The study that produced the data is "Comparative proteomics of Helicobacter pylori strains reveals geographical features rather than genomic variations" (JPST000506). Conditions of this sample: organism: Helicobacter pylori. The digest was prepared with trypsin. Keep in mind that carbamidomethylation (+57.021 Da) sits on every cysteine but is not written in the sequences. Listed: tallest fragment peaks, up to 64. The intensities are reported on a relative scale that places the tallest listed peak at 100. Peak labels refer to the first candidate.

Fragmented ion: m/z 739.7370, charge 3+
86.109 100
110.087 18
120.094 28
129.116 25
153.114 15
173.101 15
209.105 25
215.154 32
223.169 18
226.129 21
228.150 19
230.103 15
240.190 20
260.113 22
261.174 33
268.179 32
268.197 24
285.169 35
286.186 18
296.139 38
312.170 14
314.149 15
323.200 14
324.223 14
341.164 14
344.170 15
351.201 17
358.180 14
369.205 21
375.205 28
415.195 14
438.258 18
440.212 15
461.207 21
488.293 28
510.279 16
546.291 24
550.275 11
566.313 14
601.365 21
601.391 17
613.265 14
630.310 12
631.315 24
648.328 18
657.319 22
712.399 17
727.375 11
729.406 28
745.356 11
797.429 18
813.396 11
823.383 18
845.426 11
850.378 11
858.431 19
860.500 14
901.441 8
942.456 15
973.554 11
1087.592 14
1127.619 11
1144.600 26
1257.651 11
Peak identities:
y3 +NNK: 375.205
y4 +L: 488.293
y5 +L: 601.365
y6 +Q: 729.406
y7 +M: 860.500
y8 +L: 973.554
y9 +N: 1087.592
y10 +G: 1144.600
y11 +L: 1257.651
b3 +ATI: 286.186
y3-NH3: 358.180
y6-NH3: 712.399
y10-NH3: 1127.619
y16-NH3²⁺: 901.441
b9-H2O: 942.456
internal PSEF: 461.207
internal PSEFLG: 631.315
Best candidate: ATIITPSEFLGNLMQLLNNK (0.99)
Modifications: none; Chemical formula: C99H165N25O30S; Monoisotopic mass: 2216.1875 Da; Cleavages seen: 10 of 19; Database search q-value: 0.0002; From protein: Elongation factor 4 (lepA, O25122); Taxon: Helicobacter pylori; Neutral mass: 2216.189 Da; Order taken from the database: A1-I3, I4-F9, N18-K20